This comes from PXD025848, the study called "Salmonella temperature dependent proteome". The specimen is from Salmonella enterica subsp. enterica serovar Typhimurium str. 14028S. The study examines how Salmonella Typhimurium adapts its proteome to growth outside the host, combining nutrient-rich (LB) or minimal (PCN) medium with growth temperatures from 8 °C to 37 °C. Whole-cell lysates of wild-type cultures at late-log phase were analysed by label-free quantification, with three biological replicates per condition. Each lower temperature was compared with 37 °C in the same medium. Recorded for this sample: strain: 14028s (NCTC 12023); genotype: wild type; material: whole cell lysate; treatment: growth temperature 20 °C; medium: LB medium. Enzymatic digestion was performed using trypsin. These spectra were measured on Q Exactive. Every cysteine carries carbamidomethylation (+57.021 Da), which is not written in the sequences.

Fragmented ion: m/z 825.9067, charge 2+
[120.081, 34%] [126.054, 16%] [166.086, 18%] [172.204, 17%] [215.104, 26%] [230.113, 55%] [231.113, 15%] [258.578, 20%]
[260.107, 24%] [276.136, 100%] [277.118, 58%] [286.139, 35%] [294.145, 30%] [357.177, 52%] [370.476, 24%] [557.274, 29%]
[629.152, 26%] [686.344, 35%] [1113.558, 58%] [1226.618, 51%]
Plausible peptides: {"VDAALADKEAELMQF": "almost certain, 99%"}
Theoretical neutral mass: 1649.7971 Da
Mass error: +1.1 ppm
Explained intensity: 71%
Backbone bonds with an ion: 7 of 14
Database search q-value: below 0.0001
Measured neutral mass: 1649.799 Da
Order not fixed by the main ion series: V1-D2, L5-E11
Peak labels:
m/z 276.136: y2-H2O
m/z 277.118: y2-NH3
m/z 1113.558: b11
m/z 357.177: b4
m/z 1226.618: b12
m/z 286.139: b3
m/z 120.081: imm F
m/z 294.145: y2
m/z 557.274: b11²⁺
m/z 215.104: b2
m/z 260.107: MQ internal
m/z 166.086: y1